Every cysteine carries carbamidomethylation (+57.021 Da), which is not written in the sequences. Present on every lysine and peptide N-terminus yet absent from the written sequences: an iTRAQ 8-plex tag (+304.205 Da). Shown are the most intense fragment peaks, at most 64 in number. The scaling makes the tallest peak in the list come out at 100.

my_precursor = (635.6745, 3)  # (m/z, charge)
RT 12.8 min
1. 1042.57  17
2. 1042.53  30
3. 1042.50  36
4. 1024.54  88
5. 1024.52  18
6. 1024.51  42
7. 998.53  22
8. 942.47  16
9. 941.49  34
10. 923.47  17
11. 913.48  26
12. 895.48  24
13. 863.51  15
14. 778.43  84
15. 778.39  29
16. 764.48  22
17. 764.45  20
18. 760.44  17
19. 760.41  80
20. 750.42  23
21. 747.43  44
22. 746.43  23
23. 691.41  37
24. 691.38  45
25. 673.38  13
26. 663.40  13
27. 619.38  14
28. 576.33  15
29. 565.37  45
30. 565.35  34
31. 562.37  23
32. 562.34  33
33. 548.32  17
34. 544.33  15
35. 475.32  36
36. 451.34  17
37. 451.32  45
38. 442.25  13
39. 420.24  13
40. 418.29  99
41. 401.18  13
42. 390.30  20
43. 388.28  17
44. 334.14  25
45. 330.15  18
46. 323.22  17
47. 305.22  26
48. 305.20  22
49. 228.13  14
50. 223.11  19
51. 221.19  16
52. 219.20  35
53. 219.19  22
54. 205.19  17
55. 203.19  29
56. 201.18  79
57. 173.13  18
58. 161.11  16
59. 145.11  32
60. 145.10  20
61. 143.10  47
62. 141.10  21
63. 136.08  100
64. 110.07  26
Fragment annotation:
m/z 451.32: y1
m/z 565.37: y2
m/z 764.45: y4
m/z 863.51: y5
m/z 418.29: b1
m/z 475.32: b2
m/z 562.34: b3
m/z 691.38: b4
m/z 778.43: b5
m/z 941.49: b6
m/z 1042.53: b7
m/z 548.32: y2-NH3
m/z 619.38: y3-NH3
m/z 746.43: y4-H2O
m/z 747.43: y4-NH3
m/z 544.33: b3-H2O
m/z 673.38: b4-H2O
m/z 760.41: b5-H2O
m/z 923.47: b6-H2O
m/z 1024.52: b7-H2O
m/z 390.30: a1
m/z 663.40: a4
m/z 750.42: a5
m/z 913.48: a6
m/z 136.08: immonium Y
Candidates, best first:
1. LGSESYTVQANK [0.99]
Modified residues: only the fixed ones | Chemical formula: C69[13C]14H137N21[15N]2O27 | Theoretical neutral mass: 1904.0465 Da | Precursor error: -23.5 ppm | Share of listed intensity explained: 47% | Source protein: Uncharacterized protein (Ahy_A04g017104, A0A445DA02) | Location: 18-29 | Organism: Arachis hypogaea | Observed mass: 1904.002 Da | Order taken from the database: Q9-A10

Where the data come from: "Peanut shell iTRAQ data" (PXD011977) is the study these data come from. The sample was sourced from Arachis hypogaea. Sample details: run type: fraction series; material: shell; extract: high-pH reversed-phase peptide fraction; itraq channels: mixed treatment conditions. Digest: trypsin. Instrument = TripleTOF 5600.